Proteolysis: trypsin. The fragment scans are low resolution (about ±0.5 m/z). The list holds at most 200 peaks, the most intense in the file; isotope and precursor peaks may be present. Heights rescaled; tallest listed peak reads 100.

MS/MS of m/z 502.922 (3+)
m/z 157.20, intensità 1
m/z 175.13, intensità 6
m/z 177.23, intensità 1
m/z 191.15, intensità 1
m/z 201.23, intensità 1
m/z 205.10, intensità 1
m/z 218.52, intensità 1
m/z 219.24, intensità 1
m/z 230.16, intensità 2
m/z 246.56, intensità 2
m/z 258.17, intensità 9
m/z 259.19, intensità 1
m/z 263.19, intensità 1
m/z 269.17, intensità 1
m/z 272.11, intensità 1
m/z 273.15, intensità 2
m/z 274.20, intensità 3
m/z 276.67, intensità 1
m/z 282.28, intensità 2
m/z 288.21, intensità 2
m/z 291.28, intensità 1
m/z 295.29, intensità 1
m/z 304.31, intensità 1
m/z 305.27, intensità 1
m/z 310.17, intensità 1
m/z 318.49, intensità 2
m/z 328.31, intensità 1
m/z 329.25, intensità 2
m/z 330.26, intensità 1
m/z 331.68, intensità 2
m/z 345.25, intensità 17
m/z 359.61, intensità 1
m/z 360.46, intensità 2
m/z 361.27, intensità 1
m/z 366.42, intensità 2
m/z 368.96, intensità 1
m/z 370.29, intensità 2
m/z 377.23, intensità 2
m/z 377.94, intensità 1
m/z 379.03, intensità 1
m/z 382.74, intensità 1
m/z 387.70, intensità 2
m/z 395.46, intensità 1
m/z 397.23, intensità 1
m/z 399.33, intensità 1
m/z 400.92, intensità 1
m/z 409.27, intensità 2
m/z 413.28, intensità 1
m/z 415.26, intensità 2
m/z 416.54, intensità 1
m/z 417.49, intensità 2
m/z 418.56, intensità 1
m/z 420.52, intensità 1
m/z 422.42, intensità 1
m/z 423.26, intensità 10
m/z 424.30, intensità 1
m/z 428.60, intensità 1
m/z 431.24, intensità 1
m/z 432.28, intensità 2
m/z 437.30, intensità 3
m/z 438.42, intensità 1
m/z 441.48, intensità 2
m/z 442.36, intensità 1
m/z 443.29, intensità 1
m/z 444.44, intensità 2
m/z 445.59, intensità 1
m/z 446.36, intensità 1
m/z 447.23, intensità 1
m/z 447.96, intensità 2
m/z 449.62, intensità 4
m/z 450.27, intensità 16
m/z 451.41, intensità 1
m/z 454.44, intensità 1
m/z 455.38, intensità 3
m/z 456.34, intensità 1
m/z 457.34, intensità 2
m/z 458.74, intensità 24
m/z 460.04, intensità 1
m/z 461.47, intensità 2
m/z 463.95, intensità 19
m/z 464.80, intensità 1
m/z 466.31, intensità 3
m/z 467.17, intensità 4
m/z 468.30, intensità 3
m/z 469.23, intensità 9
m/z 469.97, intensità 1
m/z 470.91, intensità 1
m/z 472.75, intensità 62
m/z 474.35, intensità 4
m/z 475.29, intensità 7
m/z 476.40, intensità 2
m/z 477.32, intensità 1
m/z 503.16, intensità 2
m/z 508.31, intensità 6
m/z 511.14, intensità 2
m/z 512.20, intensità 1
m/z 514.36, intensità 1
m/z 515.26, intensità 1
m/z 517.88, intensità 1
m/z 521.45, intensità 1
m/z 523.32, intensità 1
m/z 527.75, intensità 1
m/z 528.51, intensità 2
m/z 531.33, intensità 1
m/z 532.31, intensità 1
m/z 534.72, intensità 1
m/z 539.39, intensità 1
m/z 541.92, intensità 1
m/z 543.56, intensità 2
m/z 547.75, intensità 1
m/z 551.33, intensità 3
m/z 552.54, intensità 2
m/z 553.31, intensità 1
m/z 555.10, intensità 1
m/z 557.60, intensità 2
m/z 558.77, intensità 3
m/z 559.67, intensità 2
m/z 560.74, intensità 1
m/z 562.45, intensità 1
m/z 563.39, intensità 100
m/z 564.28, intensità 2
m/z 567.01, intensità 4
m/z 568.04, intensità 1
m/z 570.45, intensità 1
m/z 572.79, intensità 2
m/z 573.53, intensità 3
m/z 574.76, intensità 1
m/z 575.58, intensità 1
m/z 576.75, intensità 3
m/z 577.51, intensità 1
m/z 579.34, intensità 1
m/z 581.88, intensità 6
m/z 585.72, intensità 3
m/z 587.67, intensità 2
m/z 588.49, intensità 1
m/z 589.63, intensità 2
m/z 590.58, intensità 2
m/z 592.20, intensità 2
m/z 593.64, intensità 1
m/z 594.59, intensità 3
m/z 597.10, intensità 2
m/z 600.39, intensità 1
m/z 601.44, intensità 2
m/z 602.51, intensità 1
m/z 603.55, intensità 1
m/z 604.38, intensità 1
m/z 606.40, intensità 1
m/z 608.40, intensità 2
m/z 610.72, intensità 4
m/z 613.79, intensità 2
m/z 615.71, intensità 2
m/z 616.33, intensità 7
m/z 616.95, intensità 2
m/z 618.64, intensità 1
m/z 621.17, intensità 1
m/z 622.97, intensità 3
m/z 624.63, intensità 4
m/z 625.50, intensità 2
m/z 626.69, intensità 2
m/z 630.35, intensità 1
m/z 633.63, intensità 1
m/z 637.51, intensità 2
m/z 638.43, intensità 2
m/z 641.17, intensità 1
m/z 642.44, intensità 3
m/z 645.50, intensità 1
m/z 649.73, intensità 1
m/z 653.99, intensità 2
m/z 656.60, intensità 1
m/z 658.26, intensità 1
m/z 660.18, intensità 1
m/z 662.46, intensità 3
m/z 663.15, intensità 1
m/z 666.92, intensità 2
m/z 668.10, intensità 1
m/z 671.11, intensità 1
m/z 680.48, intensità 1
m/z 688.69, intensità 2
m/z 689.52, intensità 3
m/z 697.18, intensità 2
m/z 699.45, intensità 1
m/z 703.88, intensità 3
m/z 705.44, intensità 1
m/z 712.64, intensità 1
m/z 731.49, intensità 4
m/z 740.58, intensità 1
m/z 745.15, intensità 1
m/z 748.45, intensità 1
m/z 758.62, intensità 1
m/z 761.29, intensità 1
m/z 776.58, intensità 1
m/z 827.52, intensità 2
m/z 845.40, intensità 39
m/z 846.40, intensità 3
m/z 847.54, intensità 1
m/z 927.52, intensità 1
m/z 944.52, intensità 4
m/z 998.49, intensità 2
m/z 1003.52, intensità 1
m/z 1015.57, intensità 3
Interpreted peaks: y1 +R at 175.13 | y3 +GL at 345.25 | y5 +AF at 563.39 | y6 +V at 662.46 | b4 at 469.23 | b5 +F at 616.33 | b6 +D at 731.49 | b7 +N at 845.40 | b7++ at 423.26 | b8 +V at 944.52 | b8++ at 472.75 | b9 +A at 1015.57 | b9++ at 508.31 | b10++ +F at 581.88 | y4-H2O at 474.35 | y4-NH3 at 475.29 | b8-H2O++ at 463.95 | b9-NH3 at 998.49 | y4-NH3 isotope at 476.40 | y5 isotope at 564.28 | b7 isotope at 846.40
Shortlist: {"HMTVFDNVAFGLR": 0.99}
PTMs: none; Chemical formula: C68H103N19O18S; Monoisotopic mass: 1505.7449 Da; Explained intensity: 49%; Cleavages seen: 8 of 12; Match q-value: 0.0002; Order not fixed by the main ion series: H1-V4, G11-L12